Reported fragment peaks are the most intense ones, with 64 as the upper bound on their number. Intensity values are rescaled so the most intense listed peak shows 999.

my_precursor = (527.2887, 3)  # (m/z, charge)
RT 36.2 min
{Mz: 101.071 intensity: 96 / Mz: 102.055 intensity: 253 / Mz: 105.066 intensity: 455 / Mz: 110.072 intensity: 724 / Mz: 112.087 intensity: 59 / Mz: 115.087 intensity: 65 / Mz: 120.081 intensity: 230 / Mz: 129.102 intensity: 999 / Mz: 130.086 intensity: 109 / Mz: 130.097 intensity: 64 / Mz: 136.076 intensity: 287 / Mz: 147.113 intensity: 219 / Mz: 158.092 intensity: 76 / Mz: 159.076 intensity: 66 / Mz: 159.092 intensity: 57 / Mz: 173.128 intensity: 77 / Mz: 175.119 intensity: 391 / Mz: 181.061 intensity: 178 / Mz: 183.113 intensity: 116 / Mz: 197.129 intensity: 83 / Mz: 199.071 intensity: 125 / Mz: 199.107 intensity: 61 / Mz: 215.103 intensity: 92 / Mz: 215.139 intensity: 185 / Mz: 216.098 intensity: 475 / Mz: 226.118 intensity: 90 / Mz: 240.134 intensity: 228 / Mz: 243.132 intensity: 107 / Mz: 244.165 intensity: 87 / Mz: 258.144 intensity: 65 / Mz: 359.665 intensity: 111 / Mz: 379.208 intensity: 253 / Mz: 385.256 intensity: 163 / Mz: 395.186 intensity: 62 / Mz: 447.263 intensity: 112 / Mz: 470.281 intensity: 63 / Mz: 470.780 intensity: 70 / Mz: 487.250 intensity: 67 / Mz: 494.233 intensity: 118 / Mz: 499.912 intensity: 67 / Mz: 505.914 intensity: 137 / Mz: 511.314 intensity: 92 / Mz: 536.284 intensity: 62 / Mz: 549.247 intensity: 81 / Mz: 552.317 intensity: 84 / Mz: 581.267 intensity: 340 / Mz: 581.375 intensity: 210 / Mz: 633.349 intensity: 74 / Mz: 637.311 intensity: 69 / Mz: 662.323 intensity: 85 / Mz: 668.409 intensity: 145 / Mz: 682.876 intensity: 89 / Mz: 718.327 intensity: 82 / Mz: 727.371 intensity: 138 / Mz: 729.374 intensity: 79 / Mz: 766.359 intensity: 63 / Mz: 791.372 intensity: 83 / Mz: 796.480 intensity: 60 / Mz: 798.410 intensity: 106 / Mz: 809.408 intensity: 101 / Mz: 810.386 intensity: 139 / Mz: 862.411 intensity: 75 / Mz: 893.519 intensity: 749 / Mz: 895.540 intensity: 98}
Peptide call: SQVDEKPQSPVPLR, 99%
Mods: none | Formula: C68H114N20O23 | Mass error: +4.9 ppm | Share of listed intensity explained: 30% | Bonds covered: 8 of 13 | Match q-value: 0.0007 | Species: Drosophila melanogaster | Residues the ladder does not order: S1-Q2, D4-E5, P7-Q8, P10-V11, P12-L13
Ions assigned: [(101.071, "imm Q"), (102.055, "imm E"), (112.087, "imm R-NH3"), (158.092, "y1-NH3"), (175.119, "y1"), (199.071, "b2-NH3"), (216.098, "b2"), (385.256, "y3"), (447.263, "y8++"), (511.314, "y9++"), (581.375, "y5"), (633.349, "y11++"), (668.409, "y6"), (682.876, "y12++"), (893.519, "y8")]

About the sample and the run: Material from Drosophila melanogaster was analysed. The proteins had been digested by trypsin. Mass spectrometer: Q Exactive. Fragmentation method: HCD.